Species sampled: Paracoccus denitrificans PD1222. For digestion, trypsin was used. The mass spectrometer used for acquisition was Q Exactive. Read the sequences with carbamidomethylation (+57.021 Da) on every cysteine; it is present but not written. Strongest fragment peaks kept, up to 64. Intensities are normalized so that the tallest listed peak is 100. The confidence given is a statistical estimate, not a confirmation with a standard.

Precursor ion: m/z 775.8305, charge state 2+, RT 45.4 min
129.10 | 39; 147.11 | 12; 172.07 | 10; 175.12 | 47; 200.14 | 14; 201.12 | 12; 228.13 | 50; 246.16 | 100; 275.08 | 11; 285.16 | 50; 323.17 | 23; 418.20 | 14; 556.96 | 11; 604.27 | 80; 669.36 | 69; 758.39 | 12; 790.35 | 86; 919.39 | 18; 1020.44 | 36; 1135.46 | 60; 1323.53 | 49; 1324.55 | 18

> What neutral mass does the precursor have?
Neutral mass: 1549.646 Da; formula: (m/z − 1.00728) × 2.

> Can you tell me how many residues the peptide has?
Length: 14 residues.

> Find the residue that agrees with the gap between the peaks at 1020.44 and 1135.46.
Between the peaks lies a gap of 115.02, matching aspartate (D), for which the residue mass is 115.03.

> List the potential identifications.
{"INGMDTEWGEGDAR": "99%"}

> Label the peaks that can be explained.
- internal-NG, 172.07
- y1, 175.12
- a2, 200.14
- b2, 228.13
- y2, 246.16
- b3, 285.16
- y4, 418.20
- y6, 604.27
- y7, 790.35
- y8, 919.39
- y9, 1020.44
- y10, 1135.46
- y12, 1323.53

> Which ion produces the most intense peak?
It is y2 at m/z 246.16: the last 2 residues (AR), charge 1+.